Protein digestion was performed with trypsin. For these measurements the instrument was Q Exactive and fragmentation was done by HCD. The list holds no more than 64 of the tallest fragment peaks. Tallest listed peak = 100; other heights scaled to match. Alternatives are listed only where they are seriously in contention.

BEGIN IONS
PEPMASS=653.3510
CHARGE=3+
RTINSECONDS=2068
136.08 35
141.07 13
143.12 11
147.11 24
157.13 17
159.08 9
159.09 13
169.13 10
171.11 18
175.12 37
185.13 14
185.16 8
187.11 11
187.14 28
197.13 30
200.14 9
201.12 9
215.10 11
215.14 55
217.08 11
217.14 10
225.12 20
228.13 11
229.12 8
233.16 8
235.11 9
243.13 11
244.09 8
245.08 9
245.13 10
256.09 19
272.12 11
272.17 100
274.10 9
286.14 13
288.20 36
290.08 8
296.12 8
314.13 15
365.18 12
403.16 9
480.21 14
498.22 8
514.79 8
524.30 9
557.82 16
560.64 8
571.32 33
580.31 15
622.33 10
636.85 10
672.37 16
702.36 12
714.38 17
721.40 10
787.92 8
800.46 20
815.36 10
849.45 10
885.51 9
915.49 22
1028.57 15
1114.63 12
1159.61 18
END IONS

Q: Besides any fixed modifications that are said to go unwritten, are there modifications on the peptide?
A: No.

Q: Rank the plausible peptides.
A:
* ELGTDVAIMLDTKGPEIR | 99%

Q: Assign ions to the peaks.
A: 215.14 [a2] | 175.12 [y1] | 288.20 [y2] | 571.32 [y5] | 915.49 [y8] | 225.12 [b2-H2O] | 800.46 [y7] | 256.09 [int(GTD-H2O)] | 1159.61 [y10] | 672.37 [y12(2+)] | 580.31 [y10(2+)] | 1028.57 [y9] | 286.14 [int(DVA)] | 243.13 [b2] | 636.85 [y11(2+)] | 849.45 [y16-H2O(2+)] | 274.10 [int(GTD)] | 498.22 [b5-H2O] | 514.79 [y9(2+)]

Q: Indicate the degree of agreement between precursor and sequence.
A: The computed m/z is 653.3470; the error is therefore +6.2 ppm.

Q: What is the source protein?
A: Pyruvate kinase (pyk, A0AAW4MY71, Catenibacterium mitsuokai), residues 61 to 78; the same sequence is also encoded elsewhere (other genes: 1).

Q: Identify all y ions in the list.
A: y1, y2, y5, y7, y8, y9, y10, y11 and y12.